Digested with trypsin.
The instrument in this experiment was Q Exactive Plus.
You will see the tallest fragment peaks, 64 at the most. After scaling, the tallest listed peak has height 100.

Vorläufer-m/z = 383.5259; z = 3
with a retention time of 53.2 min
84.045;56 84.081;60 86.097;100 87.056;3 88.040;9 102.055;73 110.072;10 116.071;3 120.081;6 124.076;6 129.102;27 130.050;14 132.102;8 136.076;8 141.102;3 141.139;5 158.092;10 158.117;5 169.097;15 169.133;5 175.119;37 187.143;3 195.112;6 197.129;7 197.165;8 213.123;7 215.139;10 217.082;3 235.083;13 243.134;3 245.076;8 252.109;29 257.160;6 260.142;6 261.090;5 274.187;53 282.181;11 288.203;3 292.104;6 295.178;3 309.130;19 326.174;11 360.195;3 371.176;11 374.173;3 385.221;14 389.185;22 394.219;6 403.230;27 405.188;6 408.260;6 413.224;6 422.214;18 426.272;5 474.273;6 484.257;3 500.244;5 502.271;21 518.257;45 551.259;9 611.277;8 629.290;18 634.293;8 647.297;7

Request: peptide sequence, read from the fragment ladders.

A precursor at m/z 383.5259 with charge 3+ means a neutral mass of 1147.556 Da.

y ladder from the C-terminus, baseline water + proton = 19.018:
y1 175.119: +156.101 = R
y2 274.187: +99.068 = V
y3 403.230: +129.043 = E
y4 518.257: +115.027 = D
y5 647.297: +129.040 = E
What remains between the final y ion and the whole peptide (MH+)? 501.27 = an unassigned stretch

b ladder from the N-terminus, baseline proton = 1.007:
b2 260.142: +259.135 = a gap, perhaps K + M
b3 389.185: +129.043 = E
b4 502.271: +113.086 = L/I

So far the sequence reads [259.135 Da]ELEDEVR, with masses in place of the unread parts. Any L could be I.

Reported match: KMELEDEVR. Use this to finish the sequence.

KM weighs 259.135, for the gap of 259.135.
The whole peptide comes to 1147.554 Da, against 1147.556 measured.

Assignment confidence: near certain, 99%
Identified fragments: 84.045 imm E-H2O, 84.081 imm K-NH3, 86.097 imm L/I, 88.040 imm D, 102.055 imm E, 158.092 y1-NH3, 175.119 y1, 215.139 internal EL-CO, 217.082 internal ED-CO, 243.134 internal EL, 245.076 internal ED, 257.160 y2-NH3, 260.142 b2, 261.090 internal ME, 274.187 y2, 371.176 b3-H2O, 374.173 internal MEL, 385.221 y3-H2O, 389.185 b3, 403.230 y3, 474.273 a4, 484.257 b4-H2O, 500.244 y4-H2O, 502.271 b4, 518.257 y4, 629.290 y5-H2O, 647.297 y5